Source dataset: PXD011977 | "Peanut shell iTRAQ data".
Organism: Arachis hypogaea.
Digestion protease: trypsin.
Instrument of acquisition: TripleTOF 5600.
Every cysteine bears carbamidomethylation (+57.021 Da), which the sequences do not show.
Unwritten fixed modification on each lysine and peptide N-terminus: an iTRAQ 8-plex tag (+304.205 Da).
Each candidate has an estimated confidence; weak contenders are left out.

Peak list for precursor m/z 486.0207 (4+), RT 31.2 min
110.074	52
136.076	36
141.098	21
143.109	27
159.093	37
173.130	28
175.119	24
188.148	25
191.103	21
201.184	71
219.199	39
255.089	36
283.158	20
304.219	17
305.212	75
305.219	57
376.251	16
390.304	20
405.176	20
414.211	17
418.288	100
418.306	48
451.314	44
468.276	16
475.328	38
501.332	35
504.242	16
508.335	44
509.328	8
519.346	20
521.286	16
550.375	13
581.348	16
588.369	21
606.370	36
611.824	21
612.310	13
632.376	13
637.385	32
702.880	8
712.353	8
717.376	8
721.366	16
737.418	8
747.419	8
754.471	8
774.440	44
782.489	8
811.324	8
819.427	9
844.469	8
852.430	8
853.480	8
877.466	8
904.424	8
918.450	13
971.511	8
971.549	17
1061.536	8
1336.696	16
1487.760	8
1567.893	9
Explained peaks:
- 451.314: y1 +K
- 508.335: y2 +G
- 637.385: y3 +E
- 774.440: y4 +H
- 611.824: y8²⁺
- 418.288: b1 +L
- 519.346: b2 +T
- 606.370: b3 +S
- 717.376: b10²⁺
- 702.880: y10-H2O²⁺
- 501.332: b2-H2O
- 588.369: b3-H2O
- 390.304: a1
- 414.211: internal-LYH
- 110.074: imm. H
- 136.076: imm. Y
- 305.212: whole tag
Assignment: LTSLGDLYHEGK
Est. probability: 99%
Runners-up: none in contention
Mass error: -15.0 ppm
Intensity explained: 42%
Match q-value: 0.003
Taxon: Arachis hypogaea
Neutral mass: 1940.054 Da
Order not fixed by the main ion series: G5-Y8